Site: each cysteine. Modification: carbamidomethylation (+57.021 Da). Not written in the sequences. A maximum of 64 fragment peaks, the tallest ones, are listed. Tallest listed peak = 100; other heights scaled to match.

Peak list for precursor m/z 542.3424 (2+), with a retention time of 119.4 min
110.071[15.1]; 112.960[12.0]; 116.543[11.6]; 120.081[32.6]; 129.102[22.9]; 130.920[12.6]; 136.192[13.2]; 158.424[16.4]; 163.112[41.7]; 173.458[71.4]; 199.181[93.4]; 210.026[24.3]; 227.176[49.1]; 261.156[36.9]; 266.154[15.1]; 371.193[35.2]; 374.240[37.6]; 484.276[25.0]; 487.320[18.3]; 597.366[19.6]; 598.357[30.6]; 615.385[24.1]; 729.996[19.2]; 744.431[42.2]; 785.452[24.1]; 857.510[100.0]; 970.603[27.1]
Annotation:
mz,ion
261.16,y2
374.24,y3
487.32,y4
615.39,y5
744.43,y6
857.51,y7
970.60,y8
227.18,b2
597.37,b5
129.10,y1-H2O
598.36,y5-NH3
199.18,a2
371.19,LEQ internal
484.28,LLEQ internal
Assignment: LLLEQILNK 0.99
PTMs: none; Formula: C50H90N12O14; Theoretical neutral mass: 1082.6699 Da; Mass error: +0.3 ppm; Share of listed intensity explained: 64%; Bond coverage: 7 of 8; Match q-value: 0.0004; Source protein: Origin recognition complex subunit 5 (ORC5, O43913); Location: 71-79; Neutral mass: 1082.670 Da; Order not shown by the fragments: N8-K9

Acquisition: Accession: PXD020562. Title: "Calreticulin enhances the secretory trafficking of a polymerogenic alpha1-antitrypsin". The analysed material came from Homo sapiens. Recorded for this sample: strain: Huh7.5; material: hepatoma cells; treatment: transfected with eYFP-ATZ; extract: GFP-Trap pull-down of eYFP-ATZ. Enzyme used for proteolysis: trypsin. Fragmentation mode: HCD.